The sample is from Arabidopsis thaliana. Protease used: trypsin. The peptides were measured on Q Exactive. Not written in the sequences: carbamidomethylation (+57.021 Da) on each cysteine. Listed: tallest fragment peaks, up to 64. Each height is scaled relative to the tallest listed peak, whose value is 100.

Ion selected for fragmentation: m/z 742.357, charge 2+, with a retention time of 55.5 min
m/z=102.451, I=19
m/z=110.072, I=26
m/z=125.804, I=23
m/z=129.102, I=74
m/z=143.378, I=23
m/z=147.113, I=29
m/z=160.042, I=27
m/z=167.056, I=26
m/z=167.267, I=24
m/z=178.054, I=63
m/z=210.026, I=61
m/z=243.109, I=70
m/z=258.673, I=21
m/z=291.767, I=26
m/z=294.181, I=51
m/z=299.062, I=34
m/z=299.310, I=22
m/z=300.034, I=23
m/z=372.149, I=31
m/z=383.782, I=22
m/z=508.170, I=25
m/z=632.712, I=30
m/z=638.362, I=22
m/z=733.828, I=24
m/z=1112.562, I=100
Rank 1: NQEPEKAYTEFK
Certainty: 90%
Elemental formula: C66H98N16O23 | Calculated mass: 1482.6991 Da | Intensity explained: 40% | Backbone bonds with an ion: 4 of 11 | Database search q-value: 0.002 | Source protein: Protein FLUORESCENT IN BLUE LIGHT, chloroplastic (FLU, Q940U6) | Taxon: Arabidopsis thaliana | Order taken from the database: N1-Q2, P4-E10
Annotation:
129.102  y1-H2O
147.113  y1
243.109  b2
294.181  y2
372.149  b3
1112.562  y9